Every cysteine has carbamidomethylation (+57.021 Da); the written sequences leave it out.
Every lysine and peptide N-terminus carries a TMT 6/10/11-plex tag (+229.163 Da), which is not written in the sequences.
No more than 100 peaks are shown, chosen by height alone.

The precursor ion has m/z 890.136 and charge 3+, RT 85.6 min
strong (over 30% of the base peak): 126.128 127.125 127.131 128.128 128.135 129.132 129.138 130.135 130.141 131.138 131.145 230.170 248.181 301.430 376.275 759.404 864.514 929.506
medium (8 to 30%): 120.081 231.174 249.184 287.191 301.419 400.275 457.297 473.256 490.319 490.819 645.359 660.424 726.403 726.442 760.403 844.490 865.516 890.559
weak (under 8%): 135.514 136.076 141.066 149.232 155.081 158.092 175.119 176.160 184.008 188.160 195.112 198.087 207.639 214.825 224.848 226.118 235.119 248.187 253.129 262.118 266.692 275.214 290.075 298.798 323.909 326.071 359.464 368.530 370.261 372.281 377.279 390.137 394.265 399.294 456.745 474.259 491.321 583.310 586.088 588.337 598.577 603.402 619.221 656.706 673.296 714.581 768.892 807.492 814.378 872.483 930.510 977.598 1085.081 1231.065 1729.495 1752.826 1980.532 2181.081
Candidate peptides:
#1 GIGMGNLGPAGM[+15.9949]GM[+15.9949]EGIGFGINK (fairly confident, 90%)
Chemical formula: C109[13C]8H192N28[15N]2O34S3; Share of listed intensity explained: 74%; Bonds covered: 15 of 22; Protein match: Heterogeneous nuclear ribonucleoprotein M (Hnrnpm, Q9D0E1); Organism: Mus musculus
Assignments: 230.170 (cleaved tag) | 129.132 (tag reporter) | 130.141 (tag reporter) | 131.138 (tag reporter) | 128.135 (tag reporter) | 130.135 (tag reporter) | 759.404 (b6) | 127.131 (tag reporter) | 126.128 (tag reporter) | 128.128 (tag reporter) | 131.145 (tag reporter) | 129.138 (tag reporter) | 127.125 (tag reporter) | 376.275 (y1) | 864.514 (y6) | 929.506 (b8) | 490.319 (y2) | 760.403 (b6 13C) | 865.516 (y6 13C) | 660.424 (y4) | 400.275 (b2) | 844.490 (a7) | 287.191 (b1) | 120.081 (imm. F) | 457.297 (b3) | 645.359 (b5) | 231.174 (cleaved tag 13C) | 372.281 (a2) | 930.510 (b8 13C) | 872.483 (b7) | 603.402 (y3) | 977.598 (y7) | 807.492 (y5) | 491.321 (y2 13C) | 588.337 (b4) | 262.118 (internal GFG) | 226.118 (internal GPA) | 377.279 (y1 13C)

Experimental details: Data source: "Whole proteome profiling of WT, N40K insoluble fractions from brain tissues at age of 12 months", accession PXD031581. Species sampled: Mus musculus. Sample conditions: run type: fraction series; material: hippocampus; time: 12 months of age; extract: RIPA-insoluble fraction (8 M urea, 2% SDS); tmt mix: wild type and N40K transgenic; fraction: 29. The protease here was trypsin. These are HCD spectra acquired on Q Exactive HF.